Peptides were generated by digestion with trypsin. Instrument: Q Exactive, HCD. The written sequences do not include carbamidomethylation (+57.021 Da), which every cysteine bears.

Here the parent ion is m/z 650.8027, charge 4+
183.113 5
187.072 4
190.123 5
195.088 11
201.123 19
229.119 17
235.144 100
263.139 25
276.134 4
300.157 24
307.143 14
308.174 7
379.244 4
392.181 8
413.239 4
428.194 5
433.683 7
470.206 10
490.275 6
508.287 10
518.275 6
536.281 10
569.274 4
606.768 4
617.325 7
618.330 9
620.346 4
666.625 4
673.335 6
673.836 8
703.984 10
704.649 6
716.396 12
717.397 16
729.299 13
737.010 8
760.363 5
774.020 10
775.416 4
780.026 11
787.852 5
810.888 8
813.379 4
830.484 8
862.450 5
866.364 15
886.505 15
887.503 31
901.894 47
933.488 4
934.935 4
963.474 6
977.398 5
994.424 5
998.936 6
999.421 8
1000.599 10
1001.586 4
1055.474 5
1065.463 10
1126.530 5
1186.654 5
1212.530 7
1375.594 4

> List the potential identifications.
YVEVIGHPMAQYFAQHCVYCK
Posterior probability: 99%

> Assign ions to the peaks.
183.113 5 none
187.072 4 none
190.123 5 none
195.088 11 int GH
201.123 19 int VE-CO
229.119 17 int VE
235.144 100 a2
263.139 25 b2
276.134 4 none
300.157 24 none
307.143 14 y2
308.174 7 int IGH
379.244 4 none
392.181 8 b3
413.239 4 none
428.194 5 int PMAQ
433.683 7 y6 2+
470.206 10 y3
490.275 6 none
508.287 10 none
518.275 6 none
536.281 10 none
569.274 4 y4
606.768 4 y9 2+
617.325 7 none
618.330 9 none
620.346 4 none
666.625 4 none
673.335 6 none
673.836 8 none
703.984 10 y17 3+
704.649 6 none
716.396 12 none
717.397 16 none
729.299 13 y5
737.010 8 y18 3+
760.363 5 none
774.020 10 none
775.416 4 none
780.026 11 y19 3+
787.852 5 y12 2+
810.888 8 none
813.379 4 none
830.484 8 none
862.450 5 none
866.364 15 y6
886.505 15 none
887.503 31 none
901.894 47 y14 2+
933.488 4 none
934.935 4 none
963.474 6 none
977.398 5 y7-NH3
994.424 5 y7
998.936 6 y16 2+
999.421 8 none
1000.599 10 none
1001.586 4 none
1055.474 5 y17 2+
1065.463 10 y8
1126.530 5 none
1186.654 5 none
1212.530 7 y9
1375.594 4 y10